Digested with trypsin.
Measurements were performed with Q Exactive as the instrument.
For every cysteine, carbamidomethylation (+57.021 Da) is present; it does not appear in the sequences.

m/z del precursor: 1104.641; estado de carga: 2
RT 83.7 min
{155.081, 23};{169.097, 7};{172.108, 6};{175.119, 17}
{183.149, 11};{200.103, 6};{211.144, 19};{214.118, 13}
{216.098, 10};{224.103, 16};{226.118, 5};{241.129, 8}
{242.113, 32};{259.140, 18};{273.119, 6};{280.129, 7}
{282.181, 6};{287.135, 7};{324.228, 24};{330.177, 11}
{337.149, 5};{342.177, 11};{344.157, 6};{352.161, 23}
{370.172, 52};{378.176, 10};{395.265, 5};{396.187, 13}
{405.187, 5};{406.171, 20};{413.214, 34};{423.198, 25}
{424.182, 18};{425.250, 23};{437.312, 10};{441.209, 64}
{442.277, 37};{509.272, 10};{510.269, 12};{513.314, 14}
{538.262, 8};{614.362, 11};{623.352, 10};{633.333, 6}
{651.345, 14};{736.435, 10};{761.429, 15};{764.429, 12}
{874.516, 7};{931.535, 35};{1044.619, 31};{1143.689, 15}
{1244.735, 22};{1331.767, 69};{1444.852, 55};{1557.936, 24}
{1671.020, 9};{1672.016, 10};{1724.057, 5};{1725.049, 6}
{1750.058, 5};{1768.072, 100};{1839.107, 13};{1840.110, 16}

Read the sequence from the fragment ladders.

In neutral form, the 2+ precursor at m/z 1104.641 has a mass of 2207.267 Da.

In the y series, reading runs from the C-terminus and begins at water plus a proton (19.018):
y1 175.119: +156.101 = R
y(n) 442.277: +267.158 = a stretch of undetermined residues
y(n) 513.314: +71.037 = A
y(n) 614.362: +101.048 = T
y(n) 761.429: +147.067 = F
y(n) 874.516: +113.087 = L/I
y(n) 931.535: +57.019 = G
y(n) 1044.619: +113.084 = L/I
y(n) 1143.689: +99.070 = V
y(n) 1244.735: +101.046 = T
y(n) 1331.767: +87.032 = S
y(n) 1444.852: +113.085 = L/I
y(n) 1557.936: +113.084 = L/I
y(n) 1671.020: +113.084 = L/I
y(n) 1768.072: +97.052 = P
y(n) 1839.107: +71.035 = A
How far from the last y ion to MH+? 369.17 = a stretch of undetermined residues

b ions, from the N-terminus, starting at a proton (1.007):
b2 155.081: +154.074 = a gap that may be G + P (this step gives no order)
b3 242.113: +87.032 = S
b4 370.172: +128.059 = Q
b5 441.209: +71.037 = A
b6 538.262: +97.053 = P
b7 651.345: +113.083 = L/I
b8 764.429: +113.084 = L/I

These singly charged ions give only part of the sequence: [154.074 Da]SQAPLLLSTVLGLFTA[267.158 Da]R. Read L as L or I.

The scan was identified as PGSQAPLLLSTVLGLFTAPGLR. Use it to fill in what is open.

- PG: calculated 154.074, observed 154.074
- PGL: calculated 267.158, observed 267.158
Its calculated mass is 2207.268 Da, and the precursor gives 2207.267.

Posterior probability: 99%
Interpreted peaks:
155.081: b2
169.097: int. AP
172.108: int. QA-CO
175.119: y1
183.149: int. PL-CO
200.103: int. QA
211.144: int. PL
214.118: a3
216.098: int. SQ
224.103: b3-H2O
226.118: int. APG
242.113: b3
273.119: int. GSQ
282.181: int. APL
287.135: int. SQA
324.228: int. PLL
342.177: a4
344.157: int. GSQA
352.161: b4-H2O
370.172: b4
395.265: int. APLL
413.214: a5
423.198: b5-H2O
424.182: b5-NH3
425.250: y4-NH3
437.312: int. PLLL
441.209: b5
442.277: y4
510.269: a6
513.314: y5
538.262: b6
614.362: y6
623.352: a7
633.333: b7-H2O
651.345: b7
736.435: a8
761.429: y7
764.429: b8
874.516: y8
931.535: y9
1044.619: y10
1143.689: y11
1244.735: y12
1331.767: y13
1444.852: y14
1557.936: y15
1671.020: y16
1672.016: y16+i
1750.058: y17-H2O
1768.072: y17
1839.107: y18
1840.110: y18+i